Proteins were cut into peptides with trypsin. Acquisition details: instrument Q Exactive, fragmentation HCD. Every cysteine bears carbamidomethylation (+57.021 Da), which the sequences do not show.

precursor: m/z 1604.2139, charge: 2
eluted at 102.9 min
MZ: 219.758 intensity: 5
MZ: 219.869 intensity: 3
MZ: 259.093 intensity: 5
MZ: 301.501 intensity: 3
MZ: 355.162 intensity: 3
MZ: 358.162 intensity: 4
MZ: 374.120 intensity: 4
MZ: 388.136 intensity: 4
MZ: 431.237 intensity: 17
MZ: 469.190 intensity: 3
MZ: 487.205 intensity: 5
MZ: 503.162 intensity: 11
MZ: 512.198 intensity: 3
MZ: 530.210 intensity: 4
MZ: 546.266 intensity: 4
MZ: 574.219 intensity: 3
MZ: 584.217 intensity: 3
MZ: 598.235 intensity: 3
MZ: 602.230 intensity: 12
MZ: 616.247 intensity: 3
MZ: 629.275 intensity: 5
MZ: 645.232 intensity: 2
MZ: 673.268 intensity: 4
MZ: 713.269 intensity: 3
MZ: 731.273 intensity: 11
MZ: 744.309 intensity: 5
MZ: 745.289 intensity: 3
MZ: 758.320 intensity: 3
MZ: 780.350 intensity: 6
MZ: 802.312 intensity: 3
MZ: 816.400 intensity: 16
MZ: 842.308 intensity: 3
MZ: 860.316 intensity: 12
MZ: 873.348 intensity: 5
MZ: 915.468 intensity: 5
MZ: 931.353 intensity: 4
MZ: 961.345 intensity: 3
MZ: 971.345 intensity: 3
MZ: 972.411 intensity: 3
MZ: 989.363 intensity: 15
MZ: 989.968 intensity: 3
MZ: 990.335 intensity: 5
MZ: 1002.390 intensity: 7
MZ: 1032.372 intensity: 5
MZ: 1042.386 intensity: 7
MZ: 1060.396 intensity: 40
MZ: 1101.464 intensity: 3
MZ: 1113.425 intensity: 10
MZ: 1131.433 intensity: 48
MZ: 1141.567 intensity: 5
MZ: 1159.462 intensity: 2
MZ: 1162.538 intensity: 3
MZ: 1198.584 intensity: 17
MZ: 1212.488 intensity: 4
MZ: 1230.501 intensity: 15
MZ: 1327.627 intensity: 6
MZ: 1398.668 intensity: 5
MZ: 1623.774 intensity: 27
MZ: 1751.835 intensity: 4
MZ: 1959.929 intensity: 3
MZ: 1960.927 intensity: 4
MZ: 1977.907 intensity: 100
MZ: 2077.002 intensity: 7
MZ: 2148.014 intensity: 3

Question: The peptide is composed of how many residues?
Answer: Peptide length = 31 residues.

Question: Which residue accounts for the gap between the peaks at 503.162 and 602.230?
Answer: Gap of 99.068 observed, consistent with residue mass 99.068 for valine (V).

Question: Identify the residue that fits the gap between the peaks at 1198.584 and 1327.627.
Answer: Delta = 129.043; match: glutamate (E) (residue mass 129.043).

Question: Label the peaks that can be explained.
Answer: int EE 259.093, int PEQ 355.162, int EEV 358.162, b_3 374.120, int EEE 388.136, y_4 431.237, int EEEV 487.205, b_4 503.162, y_5 546.266, b_5-H2O 584.217, b_5 602.230, b_6-H2O 713.269, b_6 731.273, y_9 816.400, b_7-H2O 842.308, b_7 860.316, y_10 915.468, b_8-H2O 971.345, b_8 989.363, b_9-H2O 1042.386, b_9 1060.396, b_10-H2O 1113.425, b_10 1131.433, y_12 1141.567, y_13 1198.584, b_11-H2O 1212.488, b_11 1230.501, y_14 1327.627, y_15 1398.668, y_17 1623.774, y_18 1751.835, y_20-H2O 1959.929, y_20-H2O+i 1960.927, y_21 2077.002

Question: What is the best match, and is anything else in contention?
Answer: DEEEVEEEAAVPEQPQAEGPEVGGGVN(+0.98)GAQR 99%

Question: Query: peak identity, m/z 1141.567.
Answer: Ion: y_12. m/z: 1141.567. Corresponds to the last 12 residues (PEVGGGVNGAQR), charge 1+.

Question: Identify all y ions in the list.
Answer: y4, y5, y9, y10, y12, y13, y14, y15, y17, y18 and y21.

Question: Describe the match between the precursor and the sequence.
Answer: theoretical_mz=1604.2135; error=+0.3 ppm.

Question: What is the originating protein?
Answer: Nuclear calmodulin-binding protein (URP, Q9YHD2, Gallus gallus), residues 101 to 131.